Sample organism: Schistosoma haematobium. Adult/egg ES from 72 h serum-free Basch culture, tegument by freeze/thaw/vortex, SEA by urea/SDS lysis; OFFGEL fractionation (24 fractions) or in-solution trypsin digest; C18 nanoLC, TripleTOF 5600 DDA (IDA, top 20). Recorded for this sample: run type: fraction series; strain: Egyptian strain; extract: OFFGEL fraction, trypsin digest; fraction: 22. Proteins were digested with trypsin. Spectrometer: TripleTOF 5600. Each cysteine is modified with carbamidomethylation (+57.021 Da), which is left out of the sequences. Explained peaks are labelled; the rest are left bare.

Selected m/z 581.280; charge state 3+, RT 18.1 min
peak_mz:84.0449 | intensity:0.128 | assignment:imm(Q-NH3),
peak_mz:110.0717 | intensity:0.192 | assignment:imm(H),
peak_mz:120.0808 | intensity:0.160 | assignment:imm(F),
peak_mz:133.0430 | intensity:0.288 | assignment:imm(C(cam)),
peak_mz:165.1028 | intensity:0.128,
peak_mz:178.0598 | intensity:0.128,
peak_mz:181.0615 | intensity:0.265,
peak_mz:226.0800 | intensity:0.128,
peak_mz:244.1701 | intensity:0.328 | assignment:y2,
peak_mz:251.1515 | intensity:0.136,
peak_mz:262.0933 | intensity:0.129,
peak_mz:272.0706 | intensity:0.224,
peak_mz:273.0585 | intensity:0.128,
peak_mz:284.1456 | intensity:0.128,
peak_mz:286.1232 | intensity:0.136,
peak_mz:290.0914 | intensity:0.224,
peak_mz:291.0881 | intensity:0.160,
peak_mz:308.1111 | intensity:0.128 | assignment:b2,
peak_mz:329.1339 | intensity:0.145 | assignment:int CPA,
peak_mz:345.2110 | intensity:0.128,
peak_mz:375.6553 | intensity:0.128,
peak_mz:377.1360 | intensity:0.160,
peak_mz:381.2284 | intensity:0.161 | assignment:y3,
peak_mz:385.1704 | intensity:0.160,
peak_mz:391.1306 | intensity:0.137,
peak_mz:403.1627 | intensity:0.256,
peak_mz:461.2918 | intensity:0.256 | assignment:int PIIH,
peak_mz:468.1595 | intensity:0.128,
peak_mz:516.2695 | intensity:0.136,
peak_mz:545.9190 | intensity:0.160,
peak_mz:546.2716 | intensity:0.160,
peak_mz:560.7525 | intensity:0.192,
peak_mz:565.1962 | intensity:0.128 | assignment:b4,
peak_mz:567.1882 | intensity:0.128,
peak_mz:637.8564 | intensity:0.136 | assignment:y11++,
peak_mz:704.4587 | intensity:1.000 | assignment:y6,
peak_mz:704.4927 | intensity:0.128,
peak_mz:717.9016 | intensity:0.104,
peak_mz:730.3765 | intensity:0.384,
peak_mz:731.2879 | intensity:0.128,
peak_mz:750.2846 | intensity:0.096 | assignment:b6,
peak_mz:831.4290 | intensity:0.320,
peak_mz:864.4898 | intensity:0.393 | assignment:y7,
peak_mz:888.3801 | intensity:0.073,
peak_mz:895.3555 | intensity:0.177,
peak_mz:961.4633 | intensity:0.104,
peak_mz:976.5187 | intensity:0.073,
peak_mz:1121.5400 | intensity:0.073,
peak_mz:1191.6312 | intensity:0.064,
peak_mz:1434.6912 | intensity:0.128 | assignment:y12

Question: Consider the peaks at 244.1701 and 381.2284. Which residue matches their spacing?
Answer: The gap comes to 137.0583. The residue that fits is histidine (H), residue mass 137.0589.

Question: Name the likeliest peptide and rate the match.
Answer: FCCPANQCPIIHPK (secure)

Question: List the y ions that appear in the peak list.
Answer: y2, y3, y6, y7, y11 and y12.

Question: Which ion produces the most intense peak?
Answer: m/z 704.4587 = y6; the last 6 residues (PIIHPK), charge 1+.

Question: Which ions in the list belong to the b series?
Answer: b2, b4 and b6.

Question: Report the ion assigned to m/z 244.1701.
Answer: m/z 244.1701: y2, the last 2 residues (PK), charge 1+.